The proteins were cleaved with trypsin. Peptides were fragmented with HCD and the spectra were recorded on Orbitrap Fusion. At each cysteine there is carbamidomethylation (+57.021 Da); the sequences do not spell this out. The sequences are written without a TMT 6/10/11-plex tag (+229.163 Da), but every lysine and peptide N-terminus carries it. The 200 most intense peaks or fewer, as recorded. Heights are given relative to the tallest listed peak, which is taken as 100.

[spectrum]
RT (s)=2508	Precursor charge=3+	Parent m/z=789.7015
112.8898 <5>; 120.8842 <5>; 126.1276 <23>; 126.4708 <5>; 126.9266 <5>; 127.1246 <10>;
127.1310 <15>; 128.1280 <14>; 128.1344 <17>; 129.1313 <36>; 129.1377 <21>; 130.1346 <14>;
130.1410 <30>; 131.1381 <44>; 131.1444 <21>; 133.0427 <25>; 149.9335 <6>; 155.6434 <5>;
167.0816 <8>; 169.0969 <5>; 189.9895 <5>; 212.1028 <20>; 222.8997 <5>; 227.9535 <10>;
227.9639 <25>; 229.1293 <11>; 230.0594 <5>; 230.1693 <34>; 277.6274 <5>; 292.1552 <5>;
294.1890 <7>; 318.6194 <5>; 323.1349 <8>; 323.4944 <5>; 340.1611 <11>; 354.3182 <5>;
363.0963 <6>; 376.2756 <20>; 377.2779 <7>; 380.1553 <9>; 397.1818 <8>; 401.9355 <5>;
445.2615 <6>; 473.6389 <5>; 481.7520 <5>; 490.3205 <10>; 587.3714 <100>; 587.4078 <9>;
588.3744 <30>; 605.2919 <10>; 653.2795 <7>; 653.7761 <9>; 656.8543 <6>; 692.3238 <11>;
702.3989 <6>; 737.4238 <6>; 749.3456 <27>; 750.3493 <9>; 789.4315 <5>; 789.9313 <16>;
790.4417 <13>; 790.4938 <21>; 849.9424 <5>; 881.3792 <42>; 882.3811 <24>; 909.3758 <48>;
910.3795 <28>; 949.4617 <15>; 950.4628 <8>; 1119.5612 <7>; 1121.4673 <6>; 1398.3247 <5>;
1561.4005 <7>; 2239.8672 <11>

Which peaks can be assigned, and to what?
{"376.2756": "y1 +K", "490.3205": "y2 +N", "587.3714": "y3 +P", "294.1890": "y3^2", "702.3989": "y4 +D", "949.4617": "y6 +CS", "1119.5612": "y8 +GL", "445.2615": "b3 +GSA", "605.2919": "b4 +C", "692.3238": "b5 +S", "749.3456": "b6 +G", "909.3758": "b7 +C", "881.3792": "a7", "212.1028": "int(PN)", "340.1611": "int(PNQ)", "363.0963": "int(CSD)", "397.1818": "int(PNQG)", "133.0427": "immonium C(cam)", "230.1693": "whole tag", "126.1276": "reporter", "127.1246": "reporter", "127.1310": "reporter", "128.1280": "reporter", "128.1344": "reporter", "129.1313": "reporter", "129.1377": "reporter", "130.1346": "reporter", "130.1410": "reporter", "131.1381": "reporter", "131.1444": "reporter", "377.2779": "y1+i", "588.3744": "y3+i", "750.3493": "b6+i", "882.3811": "a7+i", "910.3795": "b7+i", "950.4628": "y6+i"}

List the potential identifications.
GSACSGCPNQGLCSDPNK
Estimated confidence: 99%

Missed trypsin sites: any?
Count: 0.

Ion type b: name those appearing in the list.
b3, b4, b5, b6 and b7.